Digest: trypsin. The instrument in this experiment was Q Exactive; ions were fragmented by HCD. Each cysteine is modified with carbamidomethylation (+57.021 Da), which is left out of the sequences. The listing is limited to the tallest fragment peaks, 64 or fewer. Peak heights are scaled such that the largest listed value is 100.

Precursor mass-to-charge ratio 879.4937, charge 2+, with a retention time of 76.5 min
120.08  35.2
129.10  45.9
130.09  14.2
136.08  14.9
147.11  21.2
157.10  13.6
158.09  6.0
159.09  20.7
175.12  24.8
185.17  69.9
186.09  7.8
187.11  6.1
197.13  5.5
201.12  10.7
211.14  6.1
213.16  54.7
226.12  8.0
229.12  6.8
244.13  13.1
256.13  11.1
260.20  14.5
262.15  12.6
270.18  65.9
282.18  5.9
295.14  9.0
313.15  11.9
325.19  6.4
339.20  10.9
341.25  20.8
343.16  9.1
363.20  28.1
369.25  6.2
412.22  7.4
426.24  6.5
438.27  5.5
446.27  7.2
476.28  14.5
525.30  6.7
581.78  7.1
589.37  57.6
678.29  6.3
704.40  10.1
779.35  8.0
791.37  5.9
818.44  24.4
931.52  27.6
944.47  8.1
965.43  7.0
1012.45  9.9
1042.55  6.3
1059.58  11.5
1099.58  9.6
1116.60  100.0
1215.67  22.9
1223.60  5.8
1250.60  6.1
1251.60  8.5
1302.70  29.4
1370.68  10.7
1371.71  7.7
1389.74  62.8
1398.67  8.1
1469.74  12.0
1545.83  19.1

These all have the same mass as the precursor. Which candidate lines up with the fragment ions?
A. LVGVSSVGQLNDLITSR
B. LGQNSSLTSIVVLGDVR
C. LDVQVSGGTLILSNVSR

A (LVGVSSVGQLNDLITSR).

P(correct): 99%
Assigned peaks:
129.10 int. VG-28
157.10 int. VG
158.09 y1-17
175.12 y1
185.17 a2
186.09 int. GQ
187.11 int. VS
201.12 int. DL-28
213.16 b2
226.12 int. GVS-18
229.12 int. DL
244.13 int. GVS
262.15 y2
270.18 b3
341.25 a4
343.16 int. LND
363.20 y3
369.25 b4
438.27 b5-18
476.28 y4
525.30 b6-18
589.37 y5
704.40 y6
818.44 y7
931.52 y8
1042.55 y9-17
1059.58 y9
1099.58 y10-17
1116.60 y10
1215.67 y11
1302.70 y12
1389.74 y13
1545.83 y15